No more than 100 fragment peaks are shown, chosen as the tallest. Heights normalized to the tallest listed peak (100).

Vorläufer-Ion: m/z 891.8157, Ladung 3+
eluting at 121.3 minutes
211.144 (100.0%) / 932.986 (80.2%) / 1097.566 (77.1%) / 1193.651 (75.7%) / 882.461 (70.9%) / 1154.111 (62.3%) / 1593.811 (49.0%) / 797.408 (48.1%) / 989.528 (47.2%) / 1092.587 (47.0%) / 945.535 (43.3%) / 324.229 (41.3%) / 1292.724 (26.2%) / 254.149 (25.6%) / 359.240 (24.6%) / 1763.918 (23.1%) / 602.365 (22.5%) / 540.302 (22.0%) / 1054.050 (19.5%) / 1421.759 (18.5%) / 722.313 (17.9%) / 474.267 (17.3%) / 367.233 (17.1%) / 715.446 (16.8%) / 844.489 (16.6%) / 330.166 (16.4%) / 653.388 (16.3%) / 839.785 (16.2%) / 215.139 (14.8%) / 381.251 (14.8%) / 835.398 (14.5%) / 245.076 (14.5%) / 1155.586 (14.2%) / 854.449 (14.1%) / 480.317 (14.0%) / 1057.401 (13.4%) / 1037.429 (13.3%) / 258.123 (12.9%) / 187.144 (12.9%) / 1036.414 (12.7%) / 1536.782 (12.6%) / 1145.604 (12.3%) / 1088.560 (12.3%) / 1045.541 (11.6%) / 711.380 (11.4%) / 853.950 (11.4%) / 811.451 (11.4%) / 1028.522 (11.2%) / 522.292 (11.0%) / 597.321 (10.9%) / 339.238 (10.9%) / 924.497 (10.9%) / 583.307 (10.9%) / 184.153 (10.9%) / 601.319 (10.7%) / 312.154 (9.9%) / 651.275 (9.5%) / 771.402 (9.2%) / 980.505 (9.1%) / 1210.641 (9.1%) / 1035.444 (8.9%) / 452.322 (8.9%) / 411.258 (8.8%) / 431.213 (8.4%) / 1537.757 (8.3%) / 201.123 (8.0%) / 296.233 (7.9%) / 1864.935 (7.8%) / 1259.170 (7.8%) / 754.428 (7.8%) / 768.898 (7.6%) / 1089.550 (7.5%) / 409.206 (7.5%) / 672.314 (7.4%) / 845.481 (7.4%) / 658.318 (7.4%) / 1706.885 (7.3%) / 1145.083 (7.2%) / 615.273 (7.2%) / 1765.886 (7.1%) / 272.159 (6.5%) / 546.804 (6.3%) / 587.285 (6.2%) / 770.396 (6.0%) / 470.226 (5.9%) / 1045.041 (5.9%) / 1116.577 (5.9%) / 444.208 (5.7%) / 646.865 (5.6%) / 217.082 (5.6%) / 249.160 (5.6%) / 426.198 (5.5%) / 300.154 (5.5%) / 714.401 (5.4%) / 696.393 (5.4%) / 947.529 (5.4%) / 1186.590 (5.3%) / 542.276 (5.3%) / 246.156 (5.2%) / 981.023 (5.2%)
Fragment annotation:
187.144 → internal-LT-CO
201.123 → internal-IS
211.144 → internal-PI
215.139 → internal-LT
245.076 → internal-DE
246.156 → y2
254.149 → b3
272.159 → internal-LTG
300.154 → internal-DLA
324.229 → internal-PII
339.238 → a4
359.240 → y3
367.233 → b4
411.258 → internal-PIIS
431.213 → internal-SELT
452.322 → a5
474.267 → y4
480.317 → b5
540.302 → internal-PIISE
546.804 → y9^2
597.321 → y10^2
602.365 → y5
646.865 → y11^2
653.388 → internal-PIISEL
696.393 → b7
711.380 → y12^2
715.446 → y6
768.898 → y13^2
797.408 → y14^2
839.785 → y23^3
844.489 → y7
853.950 → y15^2
854.449 → y15^2+i
882.461 → y16^2
932.986 → y17^2
945.535 → y8
981.023 → y18-NH3^2
989.528 → y18^2
1045.041 → y19-H2O^2
1045.541 → y19-NH3^2
1054.050 → y19^2
1088.560 → y20-H2O^2
1097.566 → y20^2
1145.604 → y21-NH3^2
1154.111 → y21^2
1193.651 → y10
1210.641 → y22^2
1259.170 → y23^2
1292.724 → y11
1421.759 → y12
1536.782 → y13
1593.811 → y14
1706.885 → y15
1763.918 → y16
Proposed peptides:
  GVPIISELTGLGDEVTFTEIKDLAR, probability 99%
Modified residues: none | Molecular formula: C119H197N29O40 | Calculated monoisotopic mass: 2672.4273 Da | Mass error: -0.7 ppm | Explained intensity: 73% | Bonds covered: 22 of 24 | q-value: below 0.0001 | Source protein: ATP synthase gamma chain (atpG, A0ABN3ZGM3) | Taxon: Bacillus atrophaeus | Neutral mass: 2672.425 Da
Likely also present: ESIAQVAAISAADEEVGSLIAEAM[+15.9949]ER, 3+, precursor 892.77. Ions: b2 217.082, b3 330.166, y5 651.275, y6 722.313, y7 835.398

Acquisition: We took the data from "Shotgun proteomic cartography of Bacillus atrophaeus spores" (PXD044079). The sample originates from Bacillus atrophaeus ATCC 9372. Sample conditions: strain: ATCC 9372; material: spores; extract: SDS-PAGE single band, trypsin digest. Proteolysis was carried out with trypsin. These spectra were measured on Q Exactive HF.